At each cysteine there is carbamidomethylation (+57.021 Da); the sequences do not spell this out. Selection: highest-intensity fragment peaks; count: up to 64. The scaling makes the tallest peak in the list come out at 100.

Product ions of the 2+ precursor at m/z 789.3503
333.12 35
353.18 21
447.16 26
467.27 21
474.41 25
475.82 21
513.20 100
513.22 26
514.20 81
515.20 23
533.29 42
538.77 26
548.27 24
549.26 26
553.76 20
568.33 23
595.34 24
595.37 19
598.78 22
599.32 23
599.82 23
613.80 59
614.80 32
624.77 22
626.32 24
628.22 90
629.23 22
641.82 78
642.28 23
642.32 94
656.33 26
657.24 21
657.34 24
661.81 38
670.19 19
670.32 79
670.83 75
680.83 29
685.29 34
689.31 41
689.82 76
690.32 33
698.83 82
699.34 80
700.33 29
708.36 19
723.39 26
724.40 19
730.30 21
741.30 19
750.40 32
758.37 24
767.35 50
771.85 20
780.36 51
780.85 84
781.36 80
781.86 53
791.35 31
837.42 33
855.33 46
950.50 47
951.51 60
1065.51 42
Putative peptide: TVKHEQNIDCGGGY
Est. probability: 0.99
Molecular formula: C65H100N20O24S
Mass error: -5.0 ppm
Protein's organism: Homo sapiens
Peak assignments: [(353.18, "y4"), (513.20, "y5"), (628.22, "y6"), (741.30, "y7"), (855.33, "y8"), (689.31, "y12 2+"), (595.34, "b5"), (723.39, "b6"), (837.42, "b7"), (950.50, "b8"), (1065.51, "b9"), (780.36, "precursor-H2O 2+"), (629.23, "y6 13C")]

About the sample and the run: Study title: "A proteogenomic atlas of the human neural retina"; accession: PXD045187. Sample source (organism): Homo sapiens. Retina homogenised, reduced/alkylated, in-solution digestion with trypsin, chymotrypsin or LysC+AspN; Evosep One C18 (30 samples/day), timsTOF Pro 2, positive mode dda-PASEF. Sample details: material: neural retina; clinical group: healthy (no visual impairment). Digestion was done with chymotrypsin. The mass spectrometer used for acquisition was timsTOF Pro 2. Fragment m/z values are accurate only to about 0.5.